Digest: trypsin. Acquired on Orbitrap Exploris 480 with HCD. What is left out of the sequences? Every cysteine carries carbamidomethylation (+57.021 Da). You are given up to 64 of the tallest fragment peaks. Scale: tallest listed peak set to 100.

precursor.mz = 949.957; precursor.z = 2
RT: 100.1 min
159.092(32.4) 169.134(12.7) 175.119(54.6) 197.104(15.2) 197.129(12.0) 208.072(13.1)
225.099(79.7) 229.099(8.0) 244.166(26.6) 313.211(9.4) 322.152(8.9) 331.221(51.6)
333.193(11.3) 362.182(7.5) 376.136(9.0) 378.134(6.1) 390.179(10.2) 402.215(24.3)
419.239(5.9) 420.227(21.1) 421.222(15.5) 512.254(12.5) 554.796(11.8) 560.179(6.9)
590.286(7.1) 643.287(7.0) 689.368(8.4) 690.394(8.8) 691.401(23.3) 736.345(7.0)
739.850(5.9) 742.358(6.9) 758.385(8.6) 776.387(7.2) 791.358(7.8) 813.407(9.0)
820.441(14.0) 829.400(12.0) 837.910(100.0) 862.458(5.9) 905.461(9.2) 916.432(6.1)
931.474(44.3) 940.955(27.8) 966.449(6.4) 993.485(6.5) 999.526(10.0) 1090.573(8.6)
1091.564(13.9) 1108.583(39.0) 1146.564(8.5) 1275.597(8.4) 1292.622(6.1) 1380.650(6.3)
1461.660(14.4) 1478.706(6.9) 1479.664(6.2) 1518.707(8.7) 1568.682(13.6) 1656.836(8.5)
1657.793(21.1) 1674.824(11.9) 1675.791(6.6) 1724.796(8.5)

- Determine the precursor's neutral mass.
  Using (m/z − 1.00728) × 2, the mass is 1897.899 Da.

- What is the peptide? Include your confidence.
  1. SHPVWEMVMNELDRR (prob. 99%)

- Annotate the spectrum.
  - 175.119: y1 +R
- 331.221: y2 +R
- 1292.622: y10
- 1478.706: y11 +W
- 739.850: y11 2+
- 1674.824: y13 +PV
- 837.910: y13 2+
- 225.099: b2 +SH
- 322.152: b3 +P
- 421.222: b4 +V
- 736.345: b6 +WE
- 966.449: b8 +MV
- 1568.682: b13
- 1724.796: b14 +R
- 313.211: y2-H2O
- 916.432: y7-NH3
- 1275.597: y10-NH3
- 1461.660: y11-NH3
- 1657.793: y13-NH3
- 829.400: y13-NH3 2+
- 197.104: a2
- 940.955: p-H2O 2+
- 169.134: internal PV-CO
- 197.129: internal PV
- 512.254: internal PVWE
- 742.358: internal PVWEMV
- 159.092: Imm-W

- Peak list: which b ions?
  b2, b3, b4, b6, b8, b13 and b14.

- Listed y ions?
  y1, y2, y10, y11 and y13.